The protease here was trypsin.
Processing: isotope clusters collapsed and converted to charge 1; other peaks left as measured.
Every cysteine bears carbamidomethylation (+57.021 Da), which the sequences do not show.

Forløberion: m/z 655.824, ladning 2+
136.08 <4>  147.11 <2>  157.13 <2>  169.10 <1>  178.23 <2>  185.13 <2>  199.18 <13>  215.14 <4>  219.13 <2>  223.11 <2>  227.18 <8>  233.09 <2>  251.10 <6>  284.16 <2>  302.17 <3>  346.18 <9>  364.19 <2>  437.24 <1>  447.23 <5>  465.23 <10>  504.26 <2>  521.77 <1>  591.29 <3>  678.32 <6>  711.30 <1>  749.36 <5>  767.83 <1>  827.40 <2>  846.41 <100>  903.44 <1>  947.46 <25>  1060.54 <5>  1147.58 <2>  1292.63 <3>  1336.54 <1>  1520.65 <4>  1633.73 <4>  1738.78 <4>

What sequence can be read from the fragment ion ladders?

Charge 2+ and m/z 655.824 put the neutral mass of the precursor at 1309.633 Da.

y series, read from the C-terminus, beginning at water plus a proton (19.018):
y? 504.26: +485.24 = a gap of unknown composition
y? 591.29: +87.03 = S
y? 678.32: +87.03 = S
y? 749.36: +71.04 = A
y? 846.41: +97.05 = P
y? 947.46: +101.05 = T
y? 1060.54: +113.08 = L/I
y? 1147.58: +87.04 = S
Subtracting the last y ion from MH+: 163.06 = Y

Take a proton (1.007) as the start and read the b series from the N-terminus:
b2 251.10: +250.09 = a gap that may be S + Y (this step gives no order)
b3 364.19: +113.09 = L/I
b4 465.23: +101.04 = T

Result: YSLTPASS<gap 485.24>, incomplete where a mass is shown. Mass does not tell L from I, so L stands for either.

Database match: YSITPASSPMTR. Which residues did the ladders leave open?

- PMTR: calculated 485.242, observed 485.24
The whole peptide comes to 1309.634 Da, against 1309.633 measured.

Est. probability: 99%
Peaks accounted for: 136.08 is Y immonium; 169.10 is internal PA; 215.14 is internal IT; 223.11 is a2; 233.09 is b2-H2O; 251.10 is b2; 284.16 is internal SIT-H2O; 302.17 is internal SIT; 346.18 is b3-H2O; 364.19 is b3; 437.24 is a4; 447.23 is b4-H2O; 465.23 is b4; 504.26 is y4; 521.77 is y10-H2O(2+); 591.29 is y5; 678.32 is y6; 749.36 is y7; 846.41 is y8; 947.46 is y9; 1060.54 is y10; 1147.58 is y11